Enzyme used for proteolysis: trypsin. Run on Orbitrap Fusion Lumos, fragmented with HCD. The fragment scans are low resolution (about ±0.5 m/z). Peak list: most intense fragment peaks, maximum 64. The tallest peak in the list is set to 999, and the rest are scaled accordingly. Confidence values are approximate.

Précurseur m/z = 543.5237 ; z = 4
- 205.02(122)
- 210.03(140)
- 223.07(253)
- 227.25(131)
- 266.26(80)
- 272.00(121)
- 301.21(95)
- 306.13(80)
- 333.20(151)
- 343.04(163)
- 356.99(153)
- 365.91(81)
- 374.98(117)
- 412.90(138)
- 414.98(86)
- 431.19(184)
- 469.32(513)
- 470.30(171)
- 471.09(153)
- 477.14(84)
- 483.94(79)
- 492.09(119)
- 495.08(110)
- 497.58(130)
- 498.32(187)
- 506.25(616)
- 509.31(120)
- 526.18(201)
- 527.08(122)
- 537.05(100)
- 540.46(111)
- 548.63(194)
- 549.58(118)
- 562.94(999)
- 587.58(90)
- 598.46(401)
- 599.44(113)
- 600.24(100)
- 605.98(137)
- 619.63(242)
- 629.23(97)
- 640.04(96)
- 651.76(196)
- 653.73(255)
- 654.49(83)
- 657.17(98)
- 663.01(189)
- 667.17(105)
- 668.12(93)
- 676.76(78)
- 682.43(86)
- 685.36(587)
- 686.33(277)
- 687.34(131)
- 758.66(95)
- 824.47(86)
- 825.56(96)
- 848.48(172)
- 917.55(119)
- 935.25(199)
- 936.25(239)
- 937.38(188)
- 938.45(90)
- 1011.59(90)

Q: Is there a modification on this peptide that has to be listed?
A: Nope.

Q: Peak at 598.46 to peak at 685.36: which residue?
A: For a gap of 86.90, the match is serine (S), with residue mass 87.03.

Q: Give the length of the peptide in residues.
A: 17 residues.

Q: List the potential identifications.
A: KHFPSINWLISYSEYMR
Confidence: 0.99

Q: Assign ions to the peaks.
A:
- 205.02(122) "?"
- 210.03(140) "?"
- 223.07(253) "?"
- 227.25(131) "?"
- 266.26(80) "b2"
- 272.00(121) "?"
- 301.21(95) "?"
- 306.13(80) "y2"
- 333.20(151) "?"
- 343.04(163) "?"
- 356.99(153) "?"
- 365.91(81) "?"
- 374.98(117) "?"
- 412.90(138) "?"
- 414.98(86) "?"
- 431.19(184) "?"
- 469.32(513) "y3"
- 470.30(171) "y3+i"
- 471.09(153) "?"
- 477.14(84) "?"
- 483.94(79) "?"
- 492.09(119) "?"
- 495.08(110) "?"
- 497.58(130) "?"
- 498.32(187) "?"
- 506.25(616) "b8(2+)"
- 509.31(120) "?"
- 526.18(201) "?"
- 527.08(122) "?"
- 537.05(100) "?"
- 540.46(111) "?"
- 548.63(194) "?"
- 549.58(118) "?"
- 562.94(999) "?"
- 587.58(90) "?"
- 598.46(401) "y4"
- 599.44(113) "y4+i"
- 600.24(100) "?"
- 605.98(137) "?"
- 619.63(242) "?"
- 629.23(97) "?"
- 640.04(96) "?"
- 651.76(196) "?"
- 653.73(255) "?"
- 654.49(83) "?"
- 657.17(98) "?"
- 663.01(189) "?"
- 667.17(105) "?"
- 668.12(93) "?"
- 676.76(78) "?"
- 682.43(86) "?"
- 685.36(587) "y5"
- 686.33(277) "y5+i"
- 687.34(131) "?"
- 758.66(95) "?"
- 824.47(86) "b7"
- 825.56(96) "?"
- 848.48(172) "y6"
- 917.55(119) "?"
- 935.25(199) "?"
- 936.25(239) "?"
- 937.38(188) "?"
- 938.45(90) "?"
- 1011.59(90) "?"

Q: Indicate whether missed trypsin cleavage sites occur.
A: n = 1; after K1.